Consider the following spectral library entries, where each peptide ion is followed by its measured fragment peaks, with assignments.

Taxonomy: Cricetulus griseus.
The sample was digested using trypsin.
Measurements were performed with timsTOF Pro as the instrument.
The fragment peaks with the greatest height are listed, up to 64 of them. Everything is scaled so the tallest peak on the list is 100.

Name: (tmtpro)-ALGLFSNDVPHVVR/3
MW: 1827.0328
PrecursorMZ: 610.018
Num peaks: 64
103.055 14
110.071 40 immonium H
120.080 100 immonium F
162.101 17
164.118 16
166.061 18
176.108 6
179.117 5
184.076 6
189.119 5
197.112 5
202.082 6
208.121 4
210.144 4
229.128 8
231.112 9
235.120 9
237.134 15
253.242 65
255.250 71
257.157 77 y2-NH3
259.258 76
261.267 71
265.282 70
305.215 3 cleaved tag
313.147 9
317.108 5 internal SND
334.185 4 internal VPH
337.209 8
349.241 18
369.170 7
373.168 7
373.258 2 y3
376.252 12 b1
390.318 3
413.242 9
417.274 7
418.297 3
433.256 4 internal VPHV
443.240 3
461.316 3
489.330 8 b2
494.291 3
510.313 5 y4
539.341 4
544.214 2
546.355 42 b3
590.351 6 y5-NH3
607.368 44 y5
631.447 14 a4
659.440 42 b4
689.406 3 y6-NH3
706.439 11 y6
718.433 3
731.475 3
755.421 2
806.504 4 b5
821.462 6 y7
875.544 3 b6-H2O
935.498 4 y8
1022.544 4 y9
1211.692 3
1653.908 3 b13
1670.933 5
Est. probability: 99%

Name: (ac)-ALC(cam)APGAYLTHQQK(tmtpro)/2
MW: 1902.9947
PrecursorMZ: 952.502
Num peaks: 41
110.071 5 immonium H
116.017 3
136.077 5 immonium Y
155.084 11
183.113 7
204.082 2
226.117 1 internal APG
244.167 2
253.243 16
255.250 23
257.258 23
261.268 26
263.276 17
265.282 14
296.162 4
367.197 3
388.171 2
453.267 3
458.210 5 b4
579.376 4 y2
603.313 2 internal PGAYLT
690.433 1
707.434 7 y3
773.336 2
779.381 1
844.493 5 y4
945.548 8 y5
1058.619 3 y6
1221.692 4 y7
1292.706 1 y8
1349.732 1 y9
1429.771 2 y10-NH3
1446.797 48 y10
1482.800 1
1517.840 12 y11
1677.865 5 y12
1790.954 6 y13
1812.996 2
1885.969 7
1903.006 4
1904.004 100 p
Est. probability: 99%

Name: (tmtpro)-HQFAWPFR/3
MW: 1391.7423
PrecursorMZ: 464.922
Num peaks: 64
103.055 9
110.072 86 immonium H
111.070 5
116.065 8
120.081 80 immonium F
158.090 8 y1-NH3
159.093 50 immonium W
167.091 6
175.116 10 y1
184.091 2
187.091 6
190.098 7
207.642 3
223.176 7
229.103 13
233.109 9
236.120 2
237.178 9
241.137 11
253.241 60
257.155 58
259.253 100
263.257 88
265.280 73
283.124 13
294.697 2
295.175 10
305.217 8 cleaved tag
322.193 2 y2
330.168 2 y5-NH3^2
333.233 2
336.693 2
337.142 4
339.121 6
345.193 6
347.172 2 internal QFA
371.194 9
376.294 3
386.188 2
395.727 1
402.211 6 y3-NH3
403.260 3
404.283 10
419.248 7 y3
433.262 2
442.275 12 b1
449.241 1
459.338 5
506.221 1
511.241 2
512.335 1
517.364 7
543.267 2
571.269 2
588.290 2 y4-NH3
590.299 1
605.321 4 y4
610.337 1
628.370 2
636.528 2
667.371 1
676.350 2 y5
827.544 8
834.399 2
Est. probability: 98%